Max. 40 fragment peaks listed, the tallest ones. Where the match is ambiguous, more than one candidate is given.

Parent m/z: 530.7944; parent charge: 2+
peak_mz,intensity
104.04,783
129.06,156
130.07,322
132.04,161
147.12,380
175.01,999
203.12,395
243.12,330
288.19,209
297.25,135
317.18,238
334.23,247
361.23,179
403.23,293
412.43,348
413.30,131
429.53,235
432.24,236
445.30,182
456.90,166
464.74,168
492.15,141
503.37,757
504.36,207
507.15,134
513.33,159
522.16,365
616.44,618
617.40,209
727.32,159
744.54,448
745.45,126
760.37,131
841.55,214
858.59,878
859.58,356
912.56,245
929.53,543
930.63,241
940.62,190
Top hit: MANQLAATIK, secure
Chemical formula: C45H81N13O14S
Calculated monoisotopic mass: 1059.5747 Da
Precursor error: -0.4 ppm
Intensity explained: 67%
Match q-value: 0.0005
Source protein: cellulase (Ccel_2162, B8I471)
Cleavage: one end was not made by the enzyme
Order not fixed by the main ion series: T8-I9
Identified fragments: 147.12 -> y1 +K, 361.23 -> y3 +TI, 432.24 -> y4 +A, 503.37 -> y5 +A, 616.44 -> y6 +L, 744.54 -> y7 +Q, 858.59 -> y8 +N, 929.53 -> y9 +A, 203.12 -> b2 +MA, 317.18 -> b3 +N, 445.30 -> b4 +Q, 129.06 -> y1-H2O, 130.07 -> y1-NH3, 841.55 -> y8-NH3, 912.56 -> y9-NH3, 175.01 -> a2, 522.16 -> precursor-H2O 2+, 504.36 -> y5 isotope, 617.40 -> y6 isotope, 745.45 -> y7 isotope, 859.58 -> y8 isotope, 930.63 -> y9 isotope

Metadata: Sample conditions: organism: Ruminiclostridium cellulolyticum + Desulfovibrio vulgaris + Methanospirillum hungatei + Methanosaeta concilii; strain: H10 + Hildenborough + JF-1 + GP6; material: cells (quad-culture cell pellet); medium: modified VM medium with 10 g/L cellulose. The protease here was trypsin. The peptide ions were fragmented by HCD; the mass spectrometer was LTQ Orbitrap Elite. Fragment masses are of low resolution, good to about 0.5 m/z.